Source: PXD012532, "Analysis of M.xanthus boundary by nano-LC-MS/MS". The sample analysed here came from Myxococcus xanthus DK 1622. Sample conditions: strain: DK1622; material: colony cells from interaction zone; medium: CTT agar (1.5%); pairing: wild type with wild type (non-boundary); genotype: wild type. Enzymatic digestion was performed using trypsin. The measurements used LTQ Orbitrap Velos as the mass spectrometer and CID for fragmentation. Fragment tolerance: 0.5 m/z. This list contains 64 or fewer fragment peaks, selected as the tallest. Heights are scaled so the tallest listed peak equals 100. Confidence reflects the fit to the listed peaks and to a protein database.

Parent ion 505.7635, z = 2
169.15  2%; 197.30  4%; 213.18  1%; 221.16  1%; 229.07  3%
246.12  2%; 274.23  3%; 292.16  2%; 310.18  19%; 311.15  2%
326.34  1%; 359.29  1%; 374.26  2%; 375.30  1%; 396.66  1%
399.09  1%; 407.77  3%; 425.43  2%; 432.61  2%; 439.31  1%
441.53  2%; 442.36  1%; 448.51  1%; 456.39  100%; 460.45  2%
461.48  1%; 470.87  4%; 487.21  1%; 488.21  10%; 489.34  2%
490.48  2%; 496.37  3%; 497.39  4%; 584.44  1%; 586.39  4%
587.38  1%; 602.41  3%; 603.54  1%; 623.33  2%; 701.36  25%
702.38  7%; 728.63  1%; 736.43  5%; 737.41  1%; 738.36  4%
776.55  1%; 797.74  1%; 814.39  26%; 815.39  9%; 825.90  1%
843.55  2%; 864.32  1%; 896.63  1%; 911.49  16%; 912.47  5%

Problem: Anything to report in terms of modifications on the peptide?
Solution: No modification to report.

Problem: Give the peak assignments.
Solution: y4 (586.39) | y6 (814.39) | y6++ (407.77) | y7 (911.49) | y7++ (456.39) | b2 (197.30) | b4 (425.43) | a2 (169.15) | y2 or b3 (310.18) | y5 or b6 (701.36) | y4 13C (587.38) | y6 13C (815.39) | y7 13C (912.47)

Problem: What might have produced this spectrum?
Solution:
#1 VPLDFEYK 99%

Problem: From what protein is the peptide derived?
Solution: Isocitrate dehydrogenase, NAD-dependent (MXAN_6337, Q1CYR1), residues 32 to 39.

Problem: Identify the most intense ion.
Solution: Identity of m/z 456.39: y7++ - the last 7 residues (PLDFEYK), charge 2+.

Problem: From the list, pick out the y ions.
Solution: y4, y6 and y7.